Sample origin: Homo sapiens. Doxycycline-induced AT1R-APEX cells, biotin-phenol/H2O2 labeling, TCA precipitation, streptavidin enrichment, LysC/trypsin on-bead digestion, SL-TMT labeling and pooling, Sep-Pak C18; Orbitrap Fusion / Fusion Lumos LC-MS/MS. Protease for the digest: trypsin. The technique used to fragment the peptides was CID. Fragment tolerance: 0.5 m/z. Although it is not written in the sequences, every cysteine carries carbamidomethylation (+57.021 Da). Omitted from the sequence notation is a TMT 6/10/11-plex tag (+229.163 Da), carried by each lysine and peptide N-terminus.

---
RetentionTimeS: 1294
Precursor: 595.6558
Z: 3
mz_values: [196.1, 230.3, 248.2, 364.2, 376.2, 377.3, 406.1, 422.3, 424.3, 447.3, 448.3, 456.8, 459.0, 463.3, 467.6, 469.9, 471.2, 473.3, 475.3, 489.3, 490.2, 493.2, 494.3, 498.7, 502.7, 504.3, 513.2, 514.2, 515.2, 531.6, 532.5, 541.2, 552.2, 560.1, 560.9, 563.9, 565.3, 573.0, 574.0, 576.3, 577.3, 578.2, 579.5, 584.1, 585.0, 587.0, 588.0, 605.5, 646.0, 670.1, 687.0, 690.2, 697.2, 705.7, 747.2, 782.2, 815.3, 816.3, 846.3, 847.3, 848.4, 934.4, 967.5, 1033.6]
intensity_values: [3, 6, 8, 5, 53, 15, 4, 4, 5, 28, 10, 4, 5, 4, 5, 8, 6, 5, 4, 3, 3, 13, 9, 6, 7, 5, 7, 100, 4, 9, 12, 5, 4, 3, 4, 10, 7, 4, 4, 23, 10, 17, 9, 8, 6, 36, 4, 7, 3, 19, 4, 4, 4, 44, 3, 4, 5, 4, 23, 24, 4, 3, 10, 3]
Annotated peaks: {"y1 +K": 376.2, "y2 +A": 447.3, "y3 +E": 576.3, "b11^2": 705.7, "b10^2 or y10^2": 670.1, "y1+i": 377.3, "y2+i": 448.3}
First choice: ESMIGVSFEEAK
Match probability: 99%
PTMs: only the fixed ones
Chemical formula: C73[13C]8H131N15[15N]2O25S
Calculated mass: 1783.9432 Da
Precursor error: +1.3 ppm
Bonds covered: 3 of 11
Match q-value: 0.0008
Protein match: Syntaxin-binding protein 4 (STXBP4, Q6ZWJ1)
Position in protein: 76-87
Stretches of unproven order: E1-E9